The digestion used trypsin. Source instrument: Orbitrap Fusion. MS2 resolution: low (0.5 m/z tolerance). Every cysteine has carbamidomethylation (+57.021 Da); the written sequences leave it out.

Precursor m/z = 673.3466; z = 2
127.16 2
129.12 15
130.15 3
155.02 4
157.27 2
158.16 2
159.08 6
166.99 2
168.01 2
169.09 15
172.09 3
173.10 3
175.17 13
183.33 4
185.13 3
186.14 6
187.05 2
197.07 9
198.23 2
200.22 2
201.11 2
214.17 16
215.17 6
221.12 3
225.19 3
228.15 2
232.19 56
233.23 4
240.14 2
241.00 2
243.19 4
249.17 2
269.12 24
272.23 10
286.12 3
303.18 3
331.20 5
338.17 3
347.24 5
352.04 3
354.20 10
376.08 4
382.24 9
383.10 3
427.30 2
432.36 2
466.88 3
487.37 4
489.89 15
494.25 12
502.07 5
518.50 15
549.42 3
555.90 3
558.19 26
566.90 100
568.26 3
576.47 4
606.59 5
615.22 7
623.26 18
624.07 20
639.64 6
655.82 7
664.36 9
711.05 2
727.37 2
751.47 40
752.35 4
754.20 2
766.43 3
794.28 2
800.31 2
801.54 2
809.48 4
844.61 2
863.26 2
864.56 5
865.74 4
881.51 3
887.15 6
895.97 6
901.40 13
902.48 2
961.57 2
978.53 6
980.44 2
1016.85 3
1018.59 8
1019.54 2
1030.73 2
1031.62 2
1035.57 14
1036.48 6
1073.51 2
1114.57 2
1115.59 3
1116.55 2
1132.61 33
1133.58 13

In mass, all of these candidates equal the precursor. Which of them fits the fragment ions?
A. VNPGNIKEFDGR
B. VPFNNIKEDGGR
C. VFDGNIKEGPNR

Answer: A

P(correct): 99%
Marked peaks:
175.17  y1+
232.19  y2+
347.24  y3+
494.25  y4+
623.26  y5+
751.47  y6+
864.56  y7+
978.53  y8+
489.89  y8++
1035.57  y9+
518.50  y9++
1132.61  y10+
566.90  y10++
624.07  y11++
214.17  b2+
158.16  y1-NH3+
961.57  y8-NH3+
1018.59  y9-NH3+
1115.59  y10-NH3+
197.07  b2-NH3+
186.14  a2+
664.36  parent-H2O++
752.35  y6+ iso1
1019.54  y9-NH3+ iso1
1036.48  y9+ iso1
1116.55  y10-NH3+ iso1
1133.58  y10+ iso1